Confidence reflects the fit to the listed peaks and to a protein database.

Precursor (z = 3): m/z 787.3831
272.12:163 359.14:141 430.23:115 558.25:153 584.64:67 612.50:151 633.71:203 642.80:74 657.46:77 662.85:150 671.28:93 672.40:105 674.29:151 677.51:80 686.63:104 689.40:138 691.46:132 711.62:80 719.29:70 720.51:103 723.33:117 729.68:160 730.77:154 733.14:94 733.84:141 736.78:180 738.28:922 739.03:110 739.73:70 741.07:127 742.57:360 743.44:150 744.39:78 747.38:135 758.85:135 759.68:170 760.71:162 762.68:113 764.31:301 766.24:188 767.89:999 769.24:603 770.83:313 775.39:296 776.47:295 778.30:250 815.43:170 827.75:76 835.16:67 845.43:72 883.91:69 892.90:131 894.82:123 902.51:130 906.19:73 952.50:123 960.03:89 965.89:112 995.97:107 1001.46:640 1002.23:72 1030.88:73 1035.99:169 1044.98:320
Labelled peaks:
272.12 y2 +PR
359.14 y3 +S
430.23 y4 +A
558.25 y5 +Q
671.28 y6 +L
815.43 y8 +GS
902.51 y9 +S
612.50 y12(2+) +M[+15.9949]SS
662.85 y13(2+) +T
719.29 y14(2+) +L
642.80 b9(2+)
686.63 b10(2+) +S
845.43 b14(2+)
965.89 b16(2+) +LQ
1001.46 b17(2+) +A
1044.98 b18(2+) +S
738.28 b5-H2O
677.51 b10-H2O(2+)
764.31 b12-H2O(2+)
892.90 b15-H2O(2+)
952.50 b17-H3PO4(2+)
995.97 b18-H3PO4(2+)
Assignment: [+229.1629]-LQLDGS[+79.9663]LTM[+15.9949]SSSGSLQASPR
Reliability: 90%
Close rivals: [+229.1629]-LQLDGSLT[+79.9663]M[+15.9949]SSSGSLQASPR (5%)
The doubt is over which residue is modified.
PTMs: a TMT 6/10/11-plex tag on the N-terminus, phosphorylation on S6 and oxidation on M9 | Calculated monoisotopic mass: 2359.1293 Da | Precursor error: -0.8 ppm | Bonds covered: 12 of 19 | From protein: Enhancer of mRNA-decapping protein 4 (EDC4, Q6P2E9) | Precursor neutral mass: 2359.127 Da

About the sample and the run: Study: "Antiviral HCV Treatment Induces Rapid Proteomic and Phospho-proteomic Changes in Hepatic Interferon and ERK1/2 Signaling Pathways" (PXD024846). The sample derives from Homo sapiens. Conditions of this sample: material: liver biopsy; clinical group: chronic hepatitis C virus infection; treatment: before and after direct-acting antiviral therapy mixed in TMT plex. Spectra were acquired on Orbitrap Fusion. Fragment masses are of low resolution, good to about 0.5 m/z.